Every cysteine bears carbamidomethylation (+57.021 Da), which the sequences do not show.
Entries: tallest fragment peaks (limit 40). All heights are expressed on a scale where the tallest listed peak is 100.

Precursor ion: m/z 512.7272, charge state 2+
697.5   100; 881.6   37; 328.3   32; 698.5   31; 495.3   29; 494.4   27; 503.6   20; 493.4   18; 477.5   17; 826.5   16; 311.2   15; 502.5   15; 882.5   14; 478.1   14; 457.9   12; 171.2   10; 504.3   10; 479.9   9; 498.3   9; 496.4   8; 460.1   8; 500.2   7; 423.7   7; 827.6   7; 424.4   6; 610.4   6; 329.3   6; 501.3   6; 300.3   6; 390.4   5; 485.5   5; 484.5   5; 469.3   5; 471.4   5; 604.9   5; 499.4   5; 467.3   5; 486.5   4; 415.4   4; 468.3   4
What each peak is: none
Proposed sequence: no peptide assigned

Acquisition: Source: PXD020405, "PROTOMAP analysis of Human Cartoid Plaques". The origin of the sample is Homo sapiens. Experimental condition: material: carotid atherosclerotic plaque tissue; clinical group: carotid atherosclerosis; method: SDS-PAGE in-gel tryptic digest, label-free LC-MS/MS; fraction: gel band 11. Digestion: trypsin. MS/MS fragmentation: CID. Expect fragment mass errors of up to 0.5 m/z.